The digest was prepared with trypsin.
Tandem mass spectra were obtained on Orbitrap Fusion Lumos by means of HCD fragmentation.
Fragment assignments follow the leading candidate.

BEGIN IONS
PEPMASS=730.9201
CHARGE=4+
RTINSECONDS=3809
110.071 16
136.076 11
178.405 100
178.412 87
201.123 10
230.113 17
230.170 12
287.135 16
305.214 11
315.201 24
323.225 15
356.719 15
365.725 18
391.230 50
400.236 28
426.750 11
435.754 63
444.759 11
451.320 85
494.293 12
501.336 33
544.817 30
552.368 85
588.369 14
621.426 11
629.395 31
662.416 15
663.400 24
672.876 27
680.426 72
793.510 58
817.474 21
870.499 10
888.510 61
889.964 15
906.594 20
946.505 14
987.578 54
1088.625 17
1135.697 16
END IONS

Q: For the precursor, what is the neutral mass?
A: 2919.651 Da; that is (m/z − 1.00728) times 4.

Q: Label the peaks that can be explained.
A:
ion	m/z
y1 +K[+304.2071]	451.320
y2 +T	552.368
y3 +Q	680.426
y4 +I	793.510
y5 +I	906.594
y7 +TQ	1135.697
b2 +[+304.2071]-PV	501.336
b3 +Q	629.395
b5 +TS	817.474
b6 +A	888.510
b7 +V	987.578
b8 +T	1088.625
y3-H2O	662.416
y3-NH3	663.400
b6-H2O	870.499
internal VT	201.123
internal QT	230.113
internal TGQ	287.135
whole tag	305.214

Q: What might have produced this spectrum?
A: [+304.2071]-PVQTSAVTGQASTGPVTQIIQTK[+304.2071]
ID confidence: 99%

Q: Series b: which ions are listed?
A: b2, b3, b5, b6, b7 and b8.